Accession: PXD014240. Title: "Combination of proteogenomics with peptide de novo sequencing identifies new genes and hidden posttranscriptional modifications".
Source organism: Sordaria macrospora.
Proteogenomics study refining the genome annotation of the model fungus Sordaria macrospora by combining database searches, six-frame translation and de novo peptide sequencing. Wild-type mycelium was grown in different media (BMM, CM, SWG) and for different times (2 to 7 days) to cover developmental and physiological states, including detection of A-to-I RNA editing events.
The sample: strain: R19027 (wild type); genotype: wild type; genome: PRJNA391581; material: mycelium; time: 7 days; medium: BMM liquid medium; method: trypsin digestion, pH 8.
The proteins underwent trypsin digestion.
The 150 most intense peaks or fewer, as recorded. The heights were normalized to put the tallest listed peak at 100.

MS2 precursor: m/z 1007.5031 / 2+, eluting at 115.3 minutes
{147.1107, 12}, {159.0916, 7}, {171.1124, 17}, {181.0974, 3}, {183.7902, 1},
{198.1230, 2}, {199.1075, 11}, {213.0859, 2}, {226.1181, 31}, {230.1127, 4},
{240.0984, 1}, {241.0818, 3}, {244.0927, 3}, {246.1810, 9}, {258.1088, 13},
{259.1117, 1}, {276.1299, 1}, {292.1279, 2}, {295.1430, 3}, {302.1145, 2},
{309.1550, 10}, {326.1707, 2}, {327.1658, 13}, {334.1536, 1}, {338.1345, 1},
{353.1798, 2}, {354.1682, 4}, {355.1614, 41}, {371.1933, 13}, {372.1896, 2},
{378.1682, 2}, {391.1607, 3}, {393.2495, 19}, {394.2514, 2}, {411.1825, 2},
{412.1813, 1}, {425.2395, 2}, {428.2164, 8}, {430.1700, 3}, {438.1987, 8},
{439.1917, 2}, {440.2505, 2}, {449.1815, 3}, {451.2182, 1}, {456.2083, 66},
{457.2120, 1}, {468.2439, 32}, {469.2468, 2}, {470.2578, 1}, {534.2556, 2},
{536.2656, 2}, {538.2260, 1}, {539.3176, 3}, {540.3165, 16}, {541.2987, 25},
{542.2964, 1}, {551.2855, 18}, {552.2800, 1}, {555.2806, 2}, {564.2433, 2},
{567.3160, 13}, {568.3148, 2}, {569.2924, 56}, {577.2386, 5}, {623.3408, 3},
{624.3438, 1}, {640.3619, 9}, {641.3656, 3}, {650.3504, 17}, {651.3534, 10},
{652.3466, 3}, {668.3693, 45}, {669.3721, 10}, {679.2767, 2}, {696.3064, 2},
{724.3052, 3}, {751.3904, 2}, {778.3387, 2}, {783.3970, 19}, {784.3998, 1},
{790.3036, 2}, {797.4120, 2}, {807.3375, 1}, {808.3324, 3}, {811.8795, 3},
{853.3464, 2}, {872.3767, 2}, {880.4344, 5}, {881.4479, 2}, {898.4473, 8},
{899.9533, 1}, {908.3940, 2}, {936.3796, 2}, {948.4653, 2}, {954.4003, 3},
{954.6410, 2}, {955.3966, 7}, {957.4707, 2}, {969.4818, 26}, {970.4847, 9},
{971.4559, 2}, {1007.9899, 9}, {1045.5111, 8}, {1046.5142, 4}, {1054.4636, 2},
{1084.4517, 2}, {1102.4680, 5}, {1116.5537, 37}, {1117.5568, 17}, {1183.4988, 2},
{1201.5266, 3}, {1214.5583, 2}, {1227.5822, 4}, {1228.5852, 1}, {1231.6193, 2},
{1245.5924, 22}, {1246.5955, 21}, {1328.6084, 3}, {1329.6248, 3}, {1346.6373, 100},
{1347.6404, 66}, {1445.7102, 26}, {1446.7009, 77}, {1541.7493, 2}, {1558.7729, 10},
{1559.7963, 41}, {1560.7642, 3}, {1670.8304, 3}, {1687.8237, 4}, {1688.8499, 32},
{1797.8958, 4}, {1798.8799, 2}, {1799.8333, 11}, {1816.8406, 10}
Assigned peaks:
  147.1107 y1 +K
  246.1810 y2 +V
  393.2495 y3 +F
  540.3165 y4 +F
  783.3970 y6 +DQ
  969.4818 y7 +W
  1116.5537 y8 +F
  1245.5924 y9 +E
  1445.7102 y11 +VT
  1558.7729 y12 +L
  1687.8237 y13 +E
  199.1075 b2 +TP
  327.1658 b3 +Q
  456.2083 b4 +E
  569.2924 b5 +L
  668.3693 b6 +V
  898.4473 b8 +TE
  1045.5111 b9 +F
  1346.6373 b11 +WD
  1227.5822 y9-H2O
  1541.7493 y12-NH3
  1670.8304 y13-NH3
  1797.8958 y14-H2O
  948.4653 y15-NH3++
  181.0974 b2-H2O
  309.1550 b3-H2O
  438.1987 b4-H2O
  551.2855 b5-H2O
  650.3504 b6-H2O
  751.3904 b7-H2O
  880.4344 b8-H2O
  1214.5583 b10-NH3
  1328.6084 b11-H2O
  171.1124 a2
  428.2164 a4
  541.2987 a5
  640.3619 a6
  198.1230 int. PQ-CO
  226.1181 int. PQ
  230.1127 int. QE-CO
  240.0984 int. QE-H2O
  244.0927 int. DQ
  258.1088 int. QE
  295.1430 int. FF
  302.1145 int. WD
  334.1536 int. FW
  353.1798 int. QEL-H2O
  355.1614 int. PQE
  371.1933 int. QEL
  378.1682 int. TEF
  391.1607 int. DQF
  430.1700 int. WDQ
  449.1815 int. FWD
  468.2439 int. PQEL
  470.2578 int. QELV
  538.2260 int. DQFF
  564.2433 int. TEFW
  567.3160 int. PQELV
  577.2386 int. FWDQ
  159.0916 imm. W
  259.1117 int. QE iso1
  394.2514 y3 iso1
  457.2120 b4 iso1
  469.2468 int. PQEL iso1
  568.3148 int. PQELV iso1
  641.3656 a6 iso1
  651.3534 b6-H2O iso1
  669.3721 b6 iso1
  784.3998 y6 iso1
  970.4847 y7 iso1
  1046.5142 b9 iso1
  1117.5568 y8 iso1
  1228.5852 y9-H2O iso1
  1246.5955 y9 iso1
  1347.6404 b11 iso1
First choice: TPQELVTEFWDQFFVK
Match probability: 0.99
Mods: none
Formula: C97H136N20O27
Calculated mass: 2012.9884 Da
Mass error: +1.6 ppm
Share of listed intensity explained: 77%
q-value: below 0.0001
Source protein: Calpain catalytic domain-containing protein (SMACR_04079, A0A8S8ZMG9)
Taxon: Sordaria macrospora